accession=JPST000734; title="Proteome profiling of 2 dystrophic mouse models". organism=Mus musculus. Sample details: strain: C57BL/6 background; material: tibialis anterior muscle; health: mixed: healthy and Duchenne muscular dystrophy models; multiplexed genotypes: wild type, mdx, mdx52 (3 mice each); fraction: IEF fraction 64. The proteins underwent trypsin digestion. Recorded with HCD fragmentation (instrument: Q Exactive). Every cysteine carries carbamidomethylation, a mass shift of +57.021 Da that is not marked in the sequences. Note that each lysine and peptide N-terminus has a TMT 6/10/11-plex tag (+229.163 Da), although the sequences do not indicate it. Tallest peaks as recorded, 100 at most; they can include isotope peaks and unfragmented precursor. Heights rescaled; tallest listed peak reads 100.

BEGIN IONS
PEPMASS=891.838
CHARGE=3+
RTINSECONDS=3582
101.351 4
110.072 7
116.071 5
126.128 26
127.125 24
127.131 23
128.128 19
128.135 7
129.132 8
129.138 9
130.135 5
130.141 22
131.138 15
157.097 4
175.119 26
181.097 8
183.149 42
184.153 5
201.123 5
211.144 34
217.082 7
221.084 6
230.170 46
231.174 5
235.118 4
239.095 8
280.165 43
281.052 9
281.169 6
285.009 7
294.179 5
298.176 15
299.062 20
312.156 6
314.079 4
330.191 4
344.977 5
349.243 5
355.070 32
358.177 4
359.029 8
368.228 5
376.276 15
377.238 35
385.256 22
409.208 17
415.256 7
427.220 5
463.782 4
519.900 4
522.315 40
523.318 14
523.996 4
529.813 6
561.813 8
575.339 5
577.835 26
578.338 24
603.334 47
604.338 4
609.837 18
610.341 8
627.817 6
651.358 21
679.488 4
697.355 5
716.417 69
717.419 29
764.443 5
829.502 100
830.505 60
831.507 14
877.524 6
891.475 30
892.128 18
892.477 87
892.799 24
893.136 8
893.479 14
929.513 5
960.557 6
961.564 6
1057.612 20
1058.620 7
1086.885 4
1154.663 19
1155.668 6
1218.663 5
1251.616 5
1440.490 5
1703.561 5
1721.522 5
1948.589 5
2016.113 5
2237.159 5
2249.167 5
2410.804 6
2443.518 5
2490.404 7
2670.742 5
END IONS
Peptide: FPELLPLSELSPPM[Oxidation]LIEHPLR [very high]
PTMs: oxidation on M14
Formula: C122[13C]4H202N27[15N]O33S
Monoisotopic mass: 2672.4814 Da
Backbone bonds with an ion: 11 of 20
Peak identities: 829.50 b5 | 716.42 b4 | 830.51 b5+i | 603.33 b3 | 230.17 intact tag | 280.17 PLS-H2O internal | 183.15 LP-CO internal | 522.32 y4 | 377.24 b1 | 211.14 LP internal | 717.42 b4+i | 175.12 y1 | 577.84 y10-CH4SO²⁺ | 126.13 tag reporter | 127.13 tag reporter | 578.34 y10-CH4SO²⁺+i | 127.13 tag reporter | 385.26 y3 | 130.14 tag reporter | 651.36 y5 | 1057.61 y9-CH4SO | 1154.66 y10-CH4SO | 128.13 tag reporter | 609.84 y10²⁺ | 298.18 PLS internal | 131.14 tag reporter | 831.51 b5+2i | 523.32 y4+i | 129.14 tag reporter | 129.13 tag reporter | 610.34 y10²⁺+i | 217.08 SE internal | 128.14 tag reporter | 1058.62 y9-CH4SO+i | 110.07 imm. H | 877.52 y7 | 961.56 y8-CH4SO+i | 1155.67 y10-CH4SO+i | 960.56 y8-CH4SO | 281.17 PLS-H2O internal+i | 764.44 y6 | 201.12 LS internal | 349.24 a1 | 575.34 a3 | 231.17 intact tag+i | 130.14 tag reporter | 1218.66 y10 | 368.23 y3-NH3 | 184.15 LP-CO internal+i | 427.22 PLSE internal | 697.36 PPM[Oxidation]LIE internal | 358.18 PM[Oxidation]L internal | 235.12 HP internal | 604.34 b3+i